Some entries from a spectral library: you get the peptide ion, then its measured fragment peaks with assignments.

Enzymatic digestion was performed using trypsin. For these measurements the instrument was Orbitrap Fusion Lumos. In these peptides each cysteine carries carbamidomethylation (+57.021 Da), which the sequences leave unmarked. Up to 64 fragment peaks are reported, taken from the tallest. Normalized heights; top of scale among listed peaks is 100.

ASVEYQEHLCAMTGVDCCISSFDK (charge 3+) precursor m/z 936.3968
(583.2709,100.0) [y5]
(1131.4410,96.5) [y9]
(1016.4144,60.4) [y8]
(1288.5492,54.2) [b11]
(240.1340,49.2) [b3-18]
(496.2382,44.0) [y4]
(262.1385,37.4) [y2]
(856.3823,34.8) [y7]
(696.3586,28.6) [y6]
(1287.5269,27.7) [y11]
(1217.5190,26.2) [b10]
(409.2076,25.2) [y3]
(159.0763,25.0) [b2]
(944.4064,23.0) [b8]
(129.1020,21.5) [y1-18]
(1057.4863,20.4) [b9]
(1388.5769,20.4) [y12]
(133.0428,20.0) [immonium C(cam)]
(229.1181,18.2) [int(VE)]
(1031.4166,18.0)
(159.1128,16.9) [int(SV-28)]
(131.0811,16.6) [a2]
(436.0942,16.3) [int(DCC)]
(902.3779,16.2)
(1230.5042,16.0) [y10]
(147.1126,15.9) [y1]
(800.3583,15.1)
(345.0851,14.8)
(1113.4388,14.6) [y9-18]
(671.3154,13.4)
(1419.5958,13.4) [b12]
(387.1848,13.0) [b4]
(960.3826,12.4)
(687.2718,12.3)
(558.2297,12.1) [int(YQEH)]
(187.1064,11.9) [int(SV)]
(201.1227,11.5) [int(IS)]
(669.2672,11.3)
(1083.5275,11.1)
(104.0526,10.9) [immonium M]
(110.0707,10.6) [immonium H]
(343.1421,9.7)
(246.1262,9.6) [int(LC-28)]
(1245.4989,8.9)
(421.1705,8.9) [int(EYQ)]
(316.1495,8.6) [int(SVE)]
(1590.6552,8.4) [y14]
(267.1082,8.4) [int(EH)]
(274.1212,8.4) [int(LC)]
(136.0750,8.3) [immonium Y]
(258.1446,8.3) [b3]
(373.1724,8.2) [int(TGVD)]
(1033.4243,8.0)
(831.3419,7.8)
(130.0857,7.7) [y1-17]
(659.2745,7.6)
(395.1664,7.5) [int(QEH)]
(899.4147,7.2)
(321.0672,7.2) [int(CC)]
(940.4202,7.2)
(292.1280,7.1) [int(YQ)]
(276.0639,7.1) [int(DC)]
(458.1684,7.0)
(1519.6143,7.0) [y13]
Match confidence: confident, 99%